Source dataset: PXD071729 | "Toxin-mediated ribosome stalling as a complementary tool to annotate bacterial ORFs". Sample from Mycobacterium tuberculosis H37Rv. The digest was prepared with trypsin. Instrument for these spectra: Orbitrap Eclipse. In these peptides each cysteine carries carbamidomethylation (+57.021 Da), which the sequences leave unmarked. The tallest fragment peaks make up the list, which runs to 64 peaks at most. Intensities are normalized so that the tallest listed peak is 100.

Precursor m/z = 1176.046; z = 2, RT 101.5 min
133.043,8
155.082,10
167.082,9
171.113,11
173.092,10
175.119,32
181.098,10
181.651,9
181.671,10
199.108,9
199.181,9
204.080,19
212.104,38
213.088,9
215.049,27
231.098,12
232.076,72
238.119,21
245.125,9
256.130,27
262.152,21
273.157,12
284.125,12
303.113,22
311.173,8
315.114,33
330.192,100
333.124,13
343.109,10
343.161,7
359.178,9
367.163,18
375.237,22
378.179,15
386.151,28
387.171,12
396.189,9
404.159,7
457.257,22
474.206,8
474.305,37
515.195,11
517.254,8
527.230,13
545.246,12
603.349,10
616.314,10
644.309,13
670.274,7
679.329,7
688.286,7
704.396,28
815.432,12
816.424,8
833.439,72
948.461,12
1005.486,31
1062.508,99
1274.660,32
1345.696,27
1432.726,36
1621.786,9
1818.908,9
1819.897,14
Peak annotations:
ion	m/z
y(1) +R	175.119
y(2) +S	262.152
y(3) +L	375.237
y(4) +V	474.305
y(5) +E	603.349
y(6) +T	704.396
y(7) +E	833.439
y(8) +D	948.461
y(9) +G	1005.486
y(10) +G	1062.508
y(12) +VL	1274.660
y(13) +A	1345.696
y(14) +S	1432.726
y(18)	1818.908
b(2) +AC	232.076
b(3) +A	303.113
b(4) +T	404.159
y(2)-NH3	245.125
y(7)-H2O	815.432
b(4)-H2O	386.151
b(5)-H2O	515.195
a(2)	204.080
internal AT-H2O	155.082
internal AV	171.113
internal AT	173.092
internal PT-H2O	181.098
internal PT	199.108
internal TE-H2O	213.088
internal TE	231.098
internal PTG-H2O	238.119
internal PTG	256.130
internal CAT-H2O	315.114
internal CAT	333.124
internal LGGD	343.161
internal PTGM	387.171
internal PTGMS	474.206
immonium C(cam)	133.043
y(18) iso1	1819.897
Possible sequences:
- ACATEPTGMSAVLGGDETEVLSR (near certain, 99%)
PTMs: only the fixed ones
Chemical formula: C95H159N27O38S2
Theoretical neutral mass: 2350.0781 Da
Explained intensity: 68%
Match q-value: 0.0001
Observed mass: 2350.077 Da
Order not fixed by the main ion series: A1-C2, P6-M9, V12-L13